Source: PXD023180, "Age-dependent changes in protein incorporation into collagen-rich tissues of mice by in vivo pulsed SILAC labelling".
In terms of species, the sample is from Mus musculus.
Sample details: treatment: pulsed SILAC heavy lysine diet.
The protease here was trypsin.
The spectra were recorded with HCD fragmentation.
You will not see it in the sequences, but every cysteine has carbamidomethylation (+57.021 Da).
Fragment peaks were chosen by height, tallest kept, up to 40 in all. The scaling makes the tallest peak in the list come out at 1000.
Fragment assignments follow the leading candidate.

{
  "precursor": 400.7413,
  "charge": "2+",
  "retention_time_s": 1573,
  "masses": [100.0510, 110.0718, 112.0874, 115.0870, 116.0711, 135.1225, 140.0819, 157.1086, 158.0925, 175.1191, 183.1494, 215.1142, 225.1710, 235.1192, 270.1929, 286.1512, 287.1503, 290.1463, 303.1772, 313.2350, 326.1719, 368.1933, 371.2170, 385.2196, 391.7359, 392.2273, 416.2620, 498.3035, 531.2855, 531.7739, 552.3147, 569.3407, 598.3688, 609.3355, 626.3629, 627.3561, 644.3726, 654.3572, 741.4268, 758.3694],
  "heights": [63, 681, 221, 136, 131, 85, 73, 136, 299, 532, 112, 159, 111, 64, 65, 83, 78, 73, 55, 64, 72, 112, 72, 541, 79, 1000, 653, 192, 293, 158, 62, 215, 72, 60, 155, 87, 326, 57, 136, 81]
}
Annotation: prec-NH3++ at 392.2273; y4 at 416.2620; b3 at 385.2196; y1 at 175.1191; y6 at 644.3726; y1-NH3 at 158.0925; y5 at 531.2855; Imm-R-NH3 at 112.0874; b5 at 569.3407; b4 at 498.3035; y2-NH3 at 215.1142; b6 at 626.3629; y1-H2O at 157.1086; b3-NH3 at 368.1933; y3-NH3 at 286.1512; prec-H2O++ at 391.7359; a6 at 598.3688; b2 at 270.1929; b5-NH3 at 552.3147; b6-NH3 at 609.3355; y3 at 303.1772
Candidates, best first:
#1 RLDLAGR [0.80]
#2 RLDIAGR [0.15]
Measured neutral mass: 799.468 Da